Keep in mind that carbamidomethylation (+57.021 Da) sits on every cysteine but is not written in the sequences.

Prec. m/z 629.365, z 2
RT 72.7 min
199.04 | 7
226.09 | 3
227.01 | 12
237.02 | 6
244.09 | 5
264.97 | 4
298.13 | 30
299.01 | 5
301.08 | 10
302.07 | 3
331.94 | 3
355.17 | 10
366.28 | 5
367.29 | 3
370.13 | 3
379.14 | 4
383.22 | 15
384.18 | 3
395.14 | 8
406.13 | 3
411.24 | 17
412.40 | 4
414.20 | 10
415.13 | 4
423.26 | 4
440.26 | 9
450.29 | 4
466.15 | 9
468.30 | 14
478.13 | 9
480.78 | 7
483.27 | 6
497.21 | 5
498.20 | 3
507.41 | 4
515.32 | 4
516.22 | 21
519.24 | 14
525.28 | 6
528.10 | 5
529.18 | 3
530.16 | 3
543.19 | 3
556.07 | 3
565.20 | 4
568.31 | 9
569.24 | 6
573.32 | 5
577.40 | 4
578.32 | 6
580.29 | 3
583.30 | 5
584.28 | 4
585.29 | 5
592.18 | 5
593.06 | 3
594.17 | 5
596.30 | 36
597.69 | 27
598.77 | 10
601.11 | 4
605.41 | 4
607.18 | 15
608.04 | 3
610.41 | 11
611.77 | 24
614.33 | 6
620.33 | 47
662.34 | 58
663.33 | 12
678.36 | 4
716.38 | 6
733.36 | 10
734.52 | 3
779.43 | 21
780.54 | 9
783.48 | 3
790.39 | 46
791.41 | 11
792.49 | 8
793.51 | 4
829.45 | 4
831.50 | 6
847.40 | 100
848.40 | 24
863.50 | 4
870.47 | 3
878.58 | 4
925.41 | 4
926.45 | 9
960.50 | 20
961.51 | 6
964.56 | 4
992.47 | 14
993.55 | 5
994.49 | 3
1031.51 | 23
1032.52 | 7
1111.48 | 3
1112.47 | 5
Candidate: LLALGGAPVATM(+15.99)K (confidence 99%)
Theoretical neutral mass: 1256.7162 Da; Matched intensity: 59%; Bonds covered: 10 of 12; Source protein: Starvation-inducible DNA-binding protein (HNR31_000650, A0A7V9Z4N7); Protein positions: 63-75; Organism: Thermaerobacillus caldiproteolyticus; Residues whose order the peaks leave open: M12-K13
Ions assigned:
mz,ion
847.40,y9
662.34,y6
620.33,precursor-H2O++
790.39,y8
596.30,b7
298.13,b3
848.40,y9 isotope
1031.51,y11
516.22,y11++
960.50,y10
411.24,b4
383.22,a4
468.30,b5
663.33,y6 isotope
227.01,b2
791.41,y8 isotope
733.36,y7
440.26,a5
568.31,a7
466.15,y4
792.49,b9
395.14,y3
1032.52,y11 isotope
578.32,b7-H2O
961.51,y10 isotope
525.28,b6
863.50,b10
450.29,b5-H2O
829.45,y9-H2O
412.40,b4 isotope
565.20,y5
964.56,b11
793.51,b9 isotope
734.52,y7 isotope

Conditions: The sample is from Thermaerobacillus caldiproteolyticus. Enzyme: trypsin. Run on LTQ Orbitrap Elite, fragmented with CID. Low-resolution MS/MS; allow 0.5 m/z on fragment masses.